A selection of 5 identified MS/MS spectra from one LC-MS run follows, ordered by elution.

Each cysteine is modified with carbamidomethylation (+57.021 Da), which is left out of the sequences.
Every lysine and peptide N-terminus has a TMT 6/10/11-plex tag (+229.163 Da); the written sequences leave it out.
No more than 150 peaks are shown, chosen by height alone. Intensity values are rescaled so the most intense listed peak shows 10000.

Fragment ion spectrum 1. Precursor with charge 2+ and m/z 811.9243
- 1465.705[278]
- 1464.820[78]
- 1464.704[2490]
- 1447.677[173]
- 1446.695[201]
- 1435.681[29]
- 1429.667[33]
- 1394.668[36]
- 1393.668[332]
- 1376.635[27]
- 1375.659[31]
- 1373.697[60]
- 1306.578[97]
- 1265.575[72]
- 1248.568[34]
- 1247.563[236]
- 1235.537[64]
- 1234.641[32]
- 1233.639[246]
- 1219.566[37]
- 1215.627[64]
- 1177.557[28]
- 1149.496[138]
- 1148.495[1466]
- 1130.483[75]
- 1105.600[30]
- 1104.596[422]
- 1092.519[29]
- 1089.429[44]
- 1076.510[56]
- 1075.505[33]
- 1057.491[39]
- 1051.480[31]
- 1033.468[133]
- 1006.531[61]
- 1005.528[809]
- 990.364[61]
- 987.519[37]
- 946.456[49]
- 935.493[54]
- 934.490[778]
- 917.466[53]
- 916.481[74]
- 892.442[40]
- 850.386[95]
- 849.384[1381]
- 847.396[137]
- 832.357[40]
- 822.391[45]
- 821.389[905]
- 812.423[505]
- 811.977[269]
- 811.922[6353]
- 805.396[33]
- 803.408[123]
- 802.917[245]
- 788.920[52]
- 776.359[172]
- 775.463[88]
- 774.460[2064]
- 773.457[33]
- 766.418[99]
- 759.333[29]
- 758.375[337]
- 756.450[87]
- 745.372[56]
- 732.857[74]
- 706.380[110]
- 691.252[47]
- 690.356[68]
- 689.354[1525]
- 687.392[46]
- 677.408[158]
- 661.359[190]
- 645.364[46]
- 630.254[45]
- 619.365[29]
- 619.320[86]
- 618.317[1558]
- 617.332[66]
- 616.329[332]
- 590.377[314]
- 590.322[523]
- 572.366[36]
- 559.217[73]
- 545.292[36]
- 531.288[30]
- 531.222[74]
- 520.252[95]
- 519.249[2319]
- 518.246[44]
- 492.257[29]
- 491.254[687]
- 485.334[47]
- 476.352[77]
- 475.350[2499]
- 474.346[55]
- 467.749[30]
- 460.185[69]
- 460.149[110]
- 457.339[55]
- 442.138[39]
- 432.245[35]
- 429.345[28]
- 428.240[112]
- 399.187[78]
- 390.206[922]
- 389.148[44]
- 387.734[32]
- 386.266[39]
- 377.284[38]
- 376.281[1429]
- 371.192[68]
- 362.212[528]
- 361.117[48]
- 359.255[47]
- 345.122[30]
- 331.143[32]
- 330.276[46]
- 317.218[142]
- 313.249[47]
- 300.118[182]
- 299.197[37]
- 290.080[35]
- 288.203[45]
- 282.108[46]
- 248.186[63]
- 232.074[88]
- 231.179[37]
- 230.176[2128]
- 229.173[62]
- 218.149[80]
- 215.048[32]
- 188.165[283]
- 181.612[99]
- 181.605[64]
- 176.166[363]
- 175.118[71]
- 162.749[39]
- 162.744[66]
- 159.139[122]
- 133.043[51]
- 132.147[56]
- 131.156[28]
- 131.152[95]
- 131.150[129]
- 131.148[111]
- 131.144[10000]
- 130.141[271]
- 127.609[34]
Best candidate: CEVACPSDVK (almost certain)
Formula: C62[13C]8H117N15[15N]2O22S2; Bond coverage: 9 of 9; Measured neutral mass: 1621.834 Da
Peak annotations:
376.281,y1 +K
475.350,y2 +V
590.377,y3 +D
677.408,y4 +S
774.460,y5 +P
387.734,y5++
934.490,y6 +C
467.749,y6++
1005.528,y7 +A
1104.596,y8 +V
1233.639,y9 +E
390.206,b1 +C
519.249,b2 +E
618.317,b3 +V
689.354,b4 +A
849.384,b5 +C
1033.468,b7 +PS
1148.495,b8 +D
1247.563,b9 +V
359.255,y1-NH3
457.339,y2-H2O
572.366,y3-H2O
756.450,y5-H2O
916.481,y6-H2O
917.466,y6-NH3
987.519,y7-H2O
1215.627,y9-H2O
1130.483,b8-H2O
362.212,a1
491.254,a2
590.322,a3
661.359,a4
821.389,a5
1219.566,a9
802.917,prec-H2O++
803.408,prec-NH3++
811.922,prec++
232.074,AC internal
282.108,PSD-H2O internal
300.118,PSD internal
331.143,VAC internal
345.122,CPS internal
399.187,PSDV internal
460.149,CPSD internal
460.185,EVAC internal
133.043,C(cam) immonium
130.141,reporter ion
131.144,reporter ion
131.148,reporter ion
131.150,reporter ion
131.152,reporter ion
377.284,y1 iso1
476.352,y2 iso1
492.257,a2 iso1
520.252,b2 iso1
619.320,b3 iso1
690.356,b4 iso1
775.463,y5 iso1
812.423,prec++ iso1
822.391,a5 iso1
850.386,b5 iso1
935.493,y6 iso1
1006.531,y7 iso1
1105.600,y8 iso1
1149.496,b8 iso1
1234.641,y9 iso1
1248.568,b9 iso1

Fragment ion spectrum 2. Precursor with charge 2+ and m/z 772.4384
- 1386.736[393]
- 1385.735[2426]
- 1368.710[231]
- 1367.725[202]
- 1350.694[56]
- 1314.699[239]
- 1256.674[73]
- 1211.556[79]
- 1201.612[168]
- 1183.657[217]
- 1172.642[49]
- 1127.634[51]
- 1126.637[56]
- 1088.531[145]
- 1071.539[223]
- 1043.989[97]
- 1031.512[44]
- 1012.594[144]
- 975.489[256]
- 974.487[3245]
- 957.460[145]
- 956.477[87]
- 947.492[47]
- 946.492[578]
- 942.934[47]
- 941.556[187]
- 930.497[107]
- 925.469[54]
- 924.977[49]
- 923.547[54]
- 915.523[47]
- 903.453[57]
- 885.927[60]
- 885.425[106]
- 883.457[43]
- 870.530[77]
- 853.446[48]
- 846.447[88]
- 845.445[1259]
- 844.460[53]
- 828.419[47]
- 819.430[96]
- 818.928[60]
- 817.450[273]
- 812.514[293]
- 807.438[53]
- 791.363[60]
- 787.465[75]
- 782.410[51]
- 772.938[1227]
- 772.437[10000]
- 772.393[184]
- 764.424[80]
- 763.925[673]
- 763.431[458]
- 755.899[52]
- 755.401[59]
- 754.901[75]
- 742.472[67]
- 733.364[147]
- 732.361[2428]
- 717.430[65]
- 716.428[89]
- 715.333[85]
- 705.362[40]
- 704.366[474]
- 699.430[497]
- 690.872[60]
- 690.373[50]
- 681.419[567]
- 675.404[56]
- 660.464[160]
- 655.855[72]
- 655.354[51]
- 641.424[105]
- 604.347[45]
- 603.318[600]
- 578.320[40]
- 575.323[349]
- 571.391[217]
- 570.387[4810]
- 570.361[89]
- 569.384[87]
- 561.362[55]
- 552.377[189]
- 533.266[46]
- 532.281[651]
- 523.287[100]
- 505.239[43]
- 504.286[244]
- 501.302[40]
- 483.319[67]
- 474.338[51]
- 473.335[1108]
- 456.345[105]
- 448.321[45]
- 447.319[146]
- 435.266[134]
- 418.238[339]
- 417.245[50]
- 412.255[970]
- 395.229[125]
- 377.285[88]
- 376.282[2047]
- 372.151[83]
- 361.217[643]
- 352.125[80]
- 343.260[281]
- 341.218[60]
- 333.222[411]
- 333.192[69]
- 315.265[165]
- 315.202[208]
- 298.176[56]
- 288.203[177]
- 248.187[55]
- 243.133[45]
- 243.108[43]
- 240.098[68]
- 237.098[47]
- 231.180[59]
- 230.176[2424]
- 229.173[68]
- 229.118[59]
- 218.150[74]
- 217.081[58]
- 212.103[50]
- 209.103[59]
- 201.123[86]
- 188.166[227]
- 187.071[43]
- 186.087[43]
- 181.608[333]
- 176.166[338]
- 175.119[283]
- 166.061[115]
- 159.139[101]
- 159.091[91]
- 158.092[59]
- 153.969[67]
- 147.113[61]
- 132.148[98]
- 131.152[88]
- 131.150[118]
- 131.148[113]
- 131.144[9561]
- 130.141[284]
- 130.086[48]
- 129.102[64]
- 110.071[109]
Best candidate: MGNAEIEPPK (almost certain)
Formula: C62[13C]8H116N14[15N]2O20S; Bond coverage: 9 of 9; Measured neutral mass: 1542.862 Da
Peak annotations:
376.282,y1 +K
473.335,y2 +P
570.387,y3 +P
699.430,y4 +E
812.514,y5 +I
941.556,y6 +E
1012.594,y7 +A
1126.637,y8 +N
1183.657,y9 +G
361.217,b1 +M
418.238,b2 +G
532.281,b3 +N
603.318,b4 +A
732.361,b5 +E
845.445,b6 +I
974.487,b7 +E
1071.539,b8 +P
552.377,y3-H2O
681.419,y4-H2O
923.547,y6-H2O
715.333,b5-NH3
828.419,b6-NH3
956.477,b7-H2O
957.460,b7-NH3
333.222,a1
504.286,a3
575.323,a4
704.366,a5
817.450,a6
946.492,a7
763.431,prec-H2O++
763.925,prec-NH3++
772.437,prec++
158.092,NA-CO internal
186.087,NA internal
130.141,reporter ion
131.144,reporter ion
131.148,reporter ion
131.150,reporter ion
131.152,reporter ion
377.285,y1 iso1
474.338,y2 iso1
571.391,y3 iso1
733.364,b5 iso1
764.424,prec-NH3++ iso1
772.938,prec++ iso1
846.447,b6 iso1
947.492,a7 iso1
975.489,b7 iso1
1127.634,y8 iso1

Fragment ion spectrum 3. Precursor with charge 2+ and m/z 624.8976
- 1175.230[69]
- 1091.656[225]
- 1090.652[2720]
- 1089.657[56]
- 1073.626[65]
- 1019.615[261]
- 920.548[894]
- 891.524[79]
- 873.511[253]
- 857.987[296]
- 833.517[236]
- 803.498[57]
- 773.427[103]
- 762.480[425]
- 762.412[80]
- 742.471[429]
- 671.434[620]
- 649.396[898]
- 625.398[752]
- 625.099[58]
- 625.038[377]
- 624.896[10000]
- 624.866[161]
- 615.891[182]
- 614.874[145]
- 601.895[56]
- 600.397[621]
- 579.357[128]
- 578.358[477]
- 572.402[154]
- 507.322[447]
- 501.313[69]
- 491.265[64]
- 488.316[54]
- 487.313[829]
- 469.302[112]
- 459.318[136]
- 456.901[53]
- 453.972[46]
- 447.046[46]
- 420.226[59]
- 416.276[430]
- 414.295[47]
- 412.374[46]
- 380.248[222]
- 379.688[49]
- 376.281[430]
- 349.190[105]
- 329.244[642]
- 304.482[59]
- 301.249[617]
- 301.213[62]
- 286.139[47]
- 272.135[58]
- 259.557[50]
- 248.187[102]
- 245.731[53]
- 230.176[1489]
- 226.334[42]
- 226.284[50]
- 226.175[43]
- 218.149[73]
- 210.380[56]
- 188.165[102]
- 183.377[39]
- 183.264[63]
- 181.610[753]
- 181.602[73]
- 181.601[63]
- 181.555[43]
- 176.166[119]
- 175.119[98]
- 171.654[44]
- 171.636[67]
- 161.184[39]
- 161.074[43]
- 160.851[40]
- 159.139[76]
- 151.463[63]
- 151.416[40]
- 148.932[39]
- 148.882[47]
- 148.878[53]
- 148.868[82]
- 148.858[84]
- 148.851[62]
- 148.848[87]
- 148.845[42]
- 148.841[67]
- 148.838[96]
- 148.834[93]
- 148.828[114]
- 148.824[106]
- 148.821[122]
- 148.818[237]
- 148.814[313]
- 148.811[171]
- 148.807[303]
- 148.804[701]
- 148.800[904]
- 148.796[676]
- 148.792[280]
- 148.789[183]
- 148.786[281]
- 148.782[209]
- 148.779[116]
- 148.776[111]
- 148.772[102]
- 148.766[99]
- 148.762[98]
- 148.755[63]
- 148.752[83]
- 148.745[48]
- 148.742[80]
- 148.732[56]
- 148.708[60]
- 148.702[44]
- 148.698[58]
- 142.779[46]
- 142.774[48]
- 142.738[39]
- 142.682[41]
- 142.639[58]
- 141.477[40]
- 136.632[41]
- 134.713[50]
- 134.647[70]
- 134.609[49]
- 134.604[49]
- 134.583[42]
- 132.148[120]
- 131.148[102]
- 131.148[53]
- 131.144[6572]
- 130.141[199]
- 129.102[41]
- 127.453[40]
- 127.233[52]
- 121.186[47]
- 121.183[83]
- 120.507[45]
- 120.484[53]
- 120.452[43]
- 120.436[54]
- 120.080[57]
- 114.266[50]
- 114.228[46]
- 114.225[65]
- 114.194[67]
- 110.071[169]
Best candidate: VSAIAAMK (almost certain)
Formula: C50[13C]8H103N11[15N]2O14S; Bond coverage: 7 of 7; Measured neutral mass: 1247.781 Da
Peak annotations:
376.281,y1 +K
507.322,y2 +M
578.358,y3 +A
649.396,y4 +A
762.480,y5 +I
833.517,y6 +A
920.548,y7 +S
329.244,b1 +V
416.276,b2 +S
487.313,b3 +A
600.397,b4 +I
671.434,b5 +A
742.471,b6 +A
873.511,b7 +M
469.302,b3-H2O
301.249,a1
459.318,a3
572.402,a4
615.891,prec-H2O++
624.896,prec++
130.141,reporter ion
131.144,reporter ion
131.148,reporter ion
131.148,reporter ion
132.148,reporter ion iso1
488.316,b3 iso1
579.357,y3 iso1
625.398,prec++ iso1

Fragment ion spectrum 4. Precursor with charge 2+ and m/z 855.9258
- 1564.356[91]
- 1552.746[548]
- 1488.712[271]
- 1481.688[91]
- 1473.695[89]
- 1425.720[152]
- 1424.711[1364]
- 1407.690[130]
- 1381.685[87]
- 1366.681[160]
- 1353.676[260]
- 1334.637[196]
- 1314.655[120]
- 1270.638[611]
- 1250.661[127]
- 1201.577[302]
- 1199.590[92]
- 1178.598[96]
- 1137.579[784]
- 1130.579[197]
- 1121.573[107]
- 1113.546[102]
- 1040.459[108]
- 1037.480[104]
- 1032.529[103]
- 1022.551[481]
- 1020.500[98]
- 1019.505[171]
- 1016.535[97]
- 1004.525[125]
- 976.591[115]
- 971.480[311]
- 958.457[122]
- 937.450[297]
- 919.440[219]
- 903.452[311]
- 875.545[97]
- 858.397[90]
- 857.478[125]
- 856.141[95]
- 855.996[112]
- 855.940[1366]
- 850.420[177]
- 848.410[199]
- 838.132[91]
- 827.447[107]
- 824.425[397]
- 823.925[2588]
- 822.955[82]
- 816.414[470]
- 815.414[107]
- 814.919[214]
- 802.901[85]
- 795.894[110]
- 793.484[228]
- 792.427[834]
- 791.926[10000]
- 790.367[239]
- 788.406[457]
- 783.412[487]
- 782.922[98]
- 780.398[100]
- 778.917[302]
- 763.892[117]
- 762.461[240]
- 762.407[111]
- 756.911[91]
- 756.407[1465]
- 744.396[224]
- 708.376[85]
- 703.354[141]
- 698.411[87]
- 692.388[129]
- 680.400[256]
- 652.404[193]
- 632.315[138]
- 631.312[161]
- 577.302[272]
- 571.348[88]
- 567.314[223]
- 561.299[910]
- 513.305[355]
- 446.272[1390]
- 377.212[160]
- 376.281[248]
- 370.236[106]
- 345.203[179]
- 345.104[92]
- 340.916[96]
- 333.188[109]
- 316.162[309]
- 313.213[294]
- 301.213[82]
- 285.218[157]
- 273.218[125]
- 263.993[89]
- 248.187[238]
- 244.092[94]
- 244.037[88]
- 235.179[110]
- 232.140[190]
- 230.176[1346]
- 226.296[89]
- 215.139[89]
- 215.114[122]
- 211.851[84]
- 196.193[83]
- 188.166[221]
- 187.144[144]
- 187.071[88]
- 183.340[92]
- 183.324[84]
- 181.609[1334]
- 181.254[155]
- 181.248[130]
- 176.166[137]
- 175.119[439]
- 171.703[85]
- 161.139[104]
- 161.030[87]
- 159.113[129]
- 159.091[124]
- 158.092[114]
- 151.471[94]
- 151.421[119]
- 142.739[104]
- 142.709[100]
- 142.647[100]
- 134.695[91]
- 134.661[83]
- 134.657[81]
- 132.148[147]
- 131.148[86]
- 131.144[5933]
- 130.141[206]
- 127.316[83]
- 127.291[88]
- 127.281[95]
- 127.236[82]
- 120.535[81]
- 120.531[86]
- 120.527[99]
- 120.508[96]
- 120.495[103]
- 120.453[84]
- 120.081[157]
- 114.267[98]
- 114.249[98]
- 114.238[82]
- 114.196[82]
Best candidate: M[Oxidation]GM[Oxidation]NIINDDITGR (highly likely)
Formula: C66[13C]4H120N19[15N]O25S2; Bond coverage: 10 of 12; Measured neutral mass: 1709.837 Da
Peak annotations:
175.119,y1 +R
232.140,y2 +G
333.188,y3 +T
446.272,y4 +I
561.299,y5 +D
790.367,y7 +ND
903.452,y8 +I
1016.535,y9 +I
1130.579,y10 +N
1334.637,y12 +GM[Oxidation]
158.092,y1-NH3
215.114,y2-NH3
316.162,y3-NH3
1113.546,y10-NH3
1270.638,y12-CH4SO
744.396,b5-CH4SO
857.478,b6-CH4SO
1201.577,b9-CH4SO
1314.655,b10-CH4SO
823.925,prec-CH4SO++
130.141,reporter ion
131.144,reporter ion
131.148,reporter ion
132.148,reporter ion iso1
824.425,prec-CH4SO++ iso1

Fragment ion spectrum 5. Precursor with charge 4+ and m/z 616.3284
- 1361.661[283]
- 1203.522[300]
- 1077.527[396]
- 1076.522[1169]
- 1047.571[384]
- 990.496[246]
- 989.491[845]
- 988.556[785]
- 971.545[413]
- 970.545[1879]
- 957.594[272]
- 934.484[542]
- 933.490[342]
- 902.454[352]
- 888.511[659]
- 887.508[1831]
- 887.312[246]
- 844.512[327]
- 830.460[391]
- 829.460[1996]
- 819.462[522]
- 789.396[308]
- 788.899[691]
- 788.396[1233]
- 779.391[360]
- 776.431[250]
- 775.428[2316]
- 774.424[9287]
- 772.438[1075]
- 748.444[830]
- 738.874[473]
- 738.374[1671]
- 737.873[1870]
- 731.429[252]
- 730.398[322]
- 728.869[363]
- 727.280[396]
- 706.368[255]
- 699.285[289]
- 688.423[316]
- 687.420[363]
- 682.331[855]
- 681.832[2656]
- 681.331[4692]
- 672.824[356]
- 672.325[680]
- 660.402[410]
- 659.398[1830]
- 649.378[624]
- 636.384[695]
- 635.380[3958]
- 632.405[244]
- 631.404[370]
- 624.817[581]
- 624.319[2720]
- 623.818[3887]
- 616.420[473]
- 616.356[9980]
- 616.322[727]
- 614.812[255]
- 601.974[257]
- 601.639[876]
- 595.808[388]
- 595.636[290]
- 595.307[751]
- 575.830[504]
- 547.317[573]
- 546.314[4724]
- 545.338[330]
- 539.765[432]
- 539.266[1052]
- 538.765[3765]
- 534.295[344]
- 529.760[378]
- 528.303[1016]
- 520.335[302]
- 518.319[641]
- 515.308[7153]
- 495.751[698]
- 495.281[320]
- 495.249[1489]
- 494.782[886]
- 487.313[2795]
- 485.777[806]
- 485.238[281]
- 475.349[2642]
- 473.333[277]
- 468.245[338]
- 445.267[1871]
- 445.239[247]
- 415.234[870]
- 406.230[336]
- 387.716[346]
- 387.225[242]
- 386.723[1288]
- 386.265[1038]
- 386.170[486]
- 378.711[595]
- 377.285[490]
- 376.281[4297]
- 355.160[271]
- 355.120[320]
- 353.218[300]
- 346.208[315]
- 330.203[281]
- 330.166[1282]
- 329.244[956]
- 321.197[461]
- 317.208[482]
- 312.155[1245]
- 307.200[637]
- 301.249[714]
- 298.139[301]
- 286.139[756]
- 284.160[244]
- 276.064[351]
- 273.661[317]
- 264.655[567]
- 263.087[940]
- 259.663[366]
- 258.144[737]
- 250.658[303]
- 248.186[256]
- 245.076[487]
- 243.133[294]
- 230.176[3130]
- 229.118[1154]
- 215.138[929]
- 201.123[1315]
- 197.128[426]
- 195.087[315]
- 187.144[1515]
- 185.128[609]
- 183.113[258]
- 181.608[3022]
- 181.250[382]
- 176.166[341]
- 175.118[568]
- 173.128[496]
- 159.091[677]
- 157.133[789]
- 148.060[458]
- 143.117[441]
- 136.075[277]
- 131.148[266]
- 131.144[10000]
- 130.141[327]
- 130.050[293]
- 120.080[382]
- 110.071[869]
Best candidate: SQTIDLTLDGLSCGHCVK (almost certain)
Formula: C98[13C]8H178N26[15N]2O34S2; Bond coverage: 17 of 17; Measured neutral mass: 2461.284 Da
Peak annotations:
376.281,y1 +K
475.349,y2 +V
635.380,y3 +C
772.438,y4 +H
386.723,y4++
829.460,y5 +G
415.234,y5++
989.491,y6 +C
495.249,y6++
1076.522,y7 +S
538.765,y7++
595.307,y8++ +L
623.818,y9++ +G
1361.661,y10 +D
681.331,y10++
737.873,y11++ +L
788.396,y12++ +T
902.454,y14++ +DL
317.208,b1 +S
445.267,b2 +Q
546.314,b3 +T
659.398,b4 +I
774.424,b5 +D
887.508,b6 +L
988.556,b7 +T
529.760,y7-H2O++
672.325,y10-H2O++
728.869,y11-H2O++
779.391,y12-H2O++
528.303,b3-H2O
970.545,b7-H2O
518.319,a3
631.404,a4
173.128,LS-CO internal
183.113,LS-H2O internal
187.144,TI-CO internal
195.087,GH internal
197.128,TI-H2O internal
201.123,LS internal
215.138,TI internal
229.118,ID internal
258.144,GLS internal
286.139,LDG internal
312.155,TID-H2O internal
330.166,TID internal
355.120,CGH internal
110.071,H immonium
130.141,reporter ion
131.144,reporter ion
131.148,reporter ion
377.285,y1 iso1
387.225,y4++ iso1
495.751,y6++ iso1
539.266,y7++ iso1
539.765,y7++ iso2
547.317,b3 iso1
595.808,y8++ iso1
624.319,y9++ iso1
624.817,y9++ iso2
632.405,a4 iso1
636.384,y3 iso1
660.402,b4 iso1
672.824,y10-H2O++ iso1
681.832,y10++ iso1
682.331,y10++ iso2
738.374,y11++ iso1
738.874,y11++ iso2
775.428,b5 iso1
776.431,b5 iso2
788.899,y12++ iso1
789.396,y12++ iso2
830.460,y5 iso1
888.511,b6 iso1
971.545,b7-H2O iso1
990.496,y6 iso1
1077.527,y7 iso1

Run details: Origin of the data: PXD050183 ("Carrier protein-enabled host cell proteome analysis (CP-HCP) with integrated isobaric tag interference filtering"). Material from Escherichia coli was analysed. The enzyme used for digestion was trypsin. How were the spectra acquired? On Orbitrap Fusion, using HCD.